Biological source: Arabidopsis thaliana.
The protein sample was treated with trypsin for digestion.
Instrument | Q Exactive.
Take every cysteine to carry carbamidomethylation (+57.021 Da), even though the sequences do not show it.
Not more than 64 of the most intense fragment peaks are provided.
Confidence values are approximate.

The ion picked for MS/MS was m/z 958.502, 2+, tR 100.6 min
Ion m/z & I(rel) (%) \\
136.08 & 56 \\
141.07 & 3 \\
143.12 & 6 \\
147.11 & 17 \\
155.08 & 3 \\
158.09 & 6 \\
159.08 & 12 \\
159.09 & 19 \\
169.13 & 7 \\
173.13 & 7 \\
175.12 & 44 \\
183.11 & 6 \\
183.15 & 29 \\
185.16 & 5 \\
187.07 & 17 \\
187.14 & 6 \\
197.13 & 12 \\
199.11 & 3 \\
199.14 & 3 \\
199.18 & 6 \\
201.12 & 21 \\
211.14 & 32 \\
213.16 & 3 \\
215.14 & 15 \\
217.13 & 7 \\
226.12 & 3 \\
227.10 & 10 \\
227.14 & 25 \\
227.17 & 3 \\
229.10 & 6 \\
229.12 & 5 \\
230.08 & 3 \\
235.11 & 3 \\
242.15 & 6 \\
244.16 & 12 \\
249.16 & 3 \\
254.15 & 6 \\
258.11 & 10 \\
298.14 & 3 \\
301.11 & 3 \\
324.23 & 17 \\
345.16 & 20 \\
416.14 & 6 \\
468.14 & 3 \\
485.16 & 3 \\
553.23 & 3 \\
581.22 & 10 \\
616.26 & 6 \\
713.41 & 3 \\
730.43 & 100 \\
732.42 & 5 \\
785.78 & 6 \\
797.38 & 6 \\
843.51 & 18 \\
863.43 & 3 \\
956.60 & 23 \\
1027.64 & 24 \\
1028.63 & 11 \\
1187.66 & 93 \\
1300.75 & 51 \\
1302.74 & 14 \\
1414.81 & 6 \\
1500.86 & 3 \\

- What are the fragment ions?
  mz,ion
175.12,y1
730.43,y6
843.51,y7
956.60,y8
1027.64,y9
1187.66,y10
1300.75,y11
1500.86,y13
187.07,b2
301.11,b3
416.14,b4
616.26,b6
158.09,y1-NH3
713.41,y6-NH3
485.16,b5-H2O
159.08,a2
173.13,int. SL-CO
183.11,int. SL-H2O
183.15,int. IP-CO
199.18,int. LI-CO
201.12,int. SL
211.14,int. IP
227.17,int. LI
230.08,int. ND
324.23,int. LIP
345.16,int. ICA

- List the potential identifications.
  DANDSLICALIPLLMTR
Confidence: very strong, 99%

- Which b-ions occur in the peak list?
  b2, b3, b4 and b6.

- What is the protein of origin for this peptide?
  AP-5 complex subunit zeta-1 (At3g15160, Q8H1F1), residues 318 to 334; the same sequence is also encoded elsewhere (other genes: 3).